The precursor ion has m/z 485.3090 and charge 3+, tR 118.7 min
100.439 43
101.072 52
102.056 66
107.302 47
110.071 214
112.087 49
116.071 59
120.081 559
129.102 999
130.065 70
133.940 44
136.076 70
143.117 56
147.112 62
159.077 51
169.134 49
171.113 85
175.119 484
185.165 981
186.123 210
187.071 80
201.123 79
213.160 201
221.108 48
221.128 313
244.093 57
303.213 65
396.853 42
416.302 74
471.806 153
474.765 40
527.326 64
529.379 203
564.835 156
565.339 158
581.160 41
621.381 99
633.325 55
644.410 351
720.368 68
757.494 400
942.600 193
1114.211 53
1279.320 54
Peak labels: 175.119 y1, 303.213 y2, 416.302 y3, 529.379 y4, 644.410 y5, 757.494 y6, 942.600 y8, 471.806 y8 2+, 564.835 y10 2+, 621.381 y11 2+, 213.160 b2, 527.326 y9-H2O 2+, 185.165 a2, 143.117 int. LG-CO, 159.077 int. GE-CO, 171.113 int. LG, 186.123 int. GK, 187.071 int. GE, 244.093 int. GEG, 102.056 imm E, 112.087 imm R-NH3, 565.339 y10 2+ isotope
Interpretation: VILGEGKLDILKR (99%)
Modifications: none
Theoretical neutral mass: 1452.9028 Da
Bonds covered: 9 of 12
From protein: Caspase-8 (CASP8, Q14790)
Protein positions: 150-162
Taxon: Homo sapiens

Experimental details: The material is from Homo sapiens. Conditions of this sample: material: peripheral blood mononuclear cells; treatment: untreated control; extract: nuclear proteins; method: Q Exactive LC-MS/MS. enzyme=trypsin. Fragmented by HCD.